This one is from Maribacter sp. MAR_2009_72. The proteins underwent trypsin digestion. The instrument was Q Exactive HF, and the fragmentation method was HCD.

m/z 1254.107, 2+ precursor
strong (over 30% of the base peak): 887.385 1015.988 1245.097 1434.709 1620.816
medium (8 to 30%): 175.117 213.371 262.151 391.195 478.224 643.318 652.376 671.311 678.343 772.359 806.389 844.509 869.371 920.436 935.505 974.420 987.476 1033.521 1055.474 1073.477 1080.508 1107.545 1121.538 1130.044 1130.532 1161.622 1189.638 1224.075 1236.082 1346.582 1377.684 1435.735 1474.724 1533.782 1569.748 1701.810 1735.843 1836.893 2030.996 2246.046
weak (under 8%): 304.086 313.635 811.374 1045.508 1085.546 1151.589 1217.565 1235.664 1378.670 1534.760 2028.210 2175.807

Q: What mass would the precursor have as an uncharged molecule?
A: 2506.199 Da, which is the difference m/z − 1.00728 multiplied by 2.

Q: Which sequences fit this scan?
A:
  FTVEGHTDSVGSEKLNQSLSESR - 99%

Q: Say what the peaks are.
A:
precursor-18^2	1245.097
y15	1620.816
y13	1434.709
y19^2	1015.988
b8	887.385
y17	1836.893
y16	1735.843
y8	920.436
b10-18	1055.474
b6	671.311
y2	262.151
y10	1161.622
y9	1033.521
b7	772.359
y4	478.224
y6	678.343
y14	1533.782
y18^2	987.476
b10	1073.477
y21^2	1130.044
y20^2	1080.508
b9	974.420
y12	1377.684
b21	2246.046
a6	643.318
y19	2030.996
y3	391.195
b15-18	1569.748
y1	175.117
b16	1701.810
b8-18	869.371
b13	1346.582
y21-17^2	1121.538
y7	806.389

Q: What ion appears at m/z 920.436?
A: The m/z 920.436 peak is y8, meaning the last 8 residues (NQSLSESR), charge 1+.

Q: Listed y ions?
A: y1, y2, y3, y4, y6, y7, y8, y9, y10, y12, y13, y14, y15, y16, y17, y18, y19, y20 and y21.